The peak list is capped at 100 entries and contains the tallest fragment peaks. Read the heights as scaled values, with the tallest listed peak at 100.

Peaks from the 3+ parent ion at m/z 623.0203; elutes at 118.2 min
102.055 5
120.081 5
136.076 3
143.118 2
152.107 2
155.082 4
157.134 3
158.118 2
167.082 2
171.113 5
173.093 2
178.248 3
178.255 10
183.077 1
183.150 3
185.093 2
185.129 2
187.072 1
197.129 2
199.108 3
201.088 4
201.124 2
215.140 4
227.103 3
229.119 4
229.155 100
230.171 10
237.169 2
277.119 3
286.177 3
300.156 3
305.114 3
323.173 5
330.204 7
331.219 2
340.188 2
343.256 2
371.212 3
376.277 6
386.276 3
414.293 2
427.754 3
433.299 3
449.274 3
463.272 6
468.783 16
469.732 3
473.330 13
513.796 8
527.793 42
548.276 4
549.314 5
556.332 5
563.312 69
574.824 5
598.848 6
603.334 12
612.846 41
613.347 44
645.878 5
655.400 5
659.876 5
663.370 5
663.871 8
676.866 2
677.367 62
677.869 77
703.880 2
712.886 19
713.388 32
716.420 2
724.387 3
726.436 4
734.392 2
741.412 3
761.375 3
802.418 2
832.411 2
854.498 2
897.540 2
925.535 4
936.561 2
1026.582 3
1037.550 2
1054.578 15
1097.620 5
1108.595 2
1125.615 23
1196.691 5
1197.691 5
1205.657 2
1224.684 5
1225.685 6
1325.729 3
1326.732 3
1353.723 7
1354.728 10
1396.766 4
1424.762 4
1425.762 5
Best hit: [TMT6plex]-RPEELAEAVEALTPL, 99%
Chemical formula: C80[13C]4H140N19[15N]O27; Theoretical neutral mass: 1866.0301 Da; Matched intensity: 78%; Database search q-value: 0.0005; Protein: Uroporphyrinogen decarboxylase (URO-D) domain-containing protein (Dhaf_0721, B8FVZ9); Peptide ends: one end was not made by the enzyme; Order not shown by the fragments: P2-E4, P14-L15
Peaks accounted for: immonium E = 102.055, AV-CO internal = 143.118, LA-CO internal = 157.134, AV internal = 171.113, AE-CO internal = 173.093, AE-H2O internal = 183.077, LA internal = 185.129, LT-H2O internal = 197.129, TP internal = 199.108, AE internal = 201.088, VE-CO internal = 201.124, LT internal = 215.140, PE internal = 227.103, VE internal = 229.119, y2 = 229.155, intact tag = 230.171, ALT internal = 286.177, EAV internal = 300.156, y3 = 330.204, b4++ = 371.212, b1 = 386.276, b5++ = 427.754, b6++ = 463.272, b7++ = 527.793, b8++ = 563.312, b9++ = 612.846, b9++ isotope = 613.347, b10++ = 677.367, b10++ isotope = 677.869, b11-H2O++ = 703.880, b11++ = 712.886, b11++ isotope = 713.388, b4-NH3 = 724.387, b4 = 741.412, b5 = 854.498, a6 = 897.540, b6 = 925.535, a7 = 1026.582, b7-NH3 = 1037.550, b7 = 1054.578, a8 = 1097.620, b8-NH3 = 1108.595, b8 = 1125.615, a9 = 1196.691, a9 isotope = 1197.691, b9 = 1224.684, b9 isotope = 1225.685, a10 = 1325.729, a10 isotope = 1326.732, b10 = 1353.723, b10 isotope = 1354.728, a11 = 1396.766, b11 = 1424.762, b11 isotope = 1425.762

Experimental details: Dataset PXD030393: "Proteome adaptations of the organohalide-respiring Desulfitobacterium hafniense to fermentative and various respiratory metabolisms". The sample analysed here came from Desulfitobacterium hafniense DCB-2. Recorded for this sample: strain: DCB-2; material: cells; extract: OFF-Gel peptide fraction; fraction: 01. The digestion used trypsin. The measurements used Orbitrap Fusion Lumos as the mass spectrometer and HCD for fragmentation.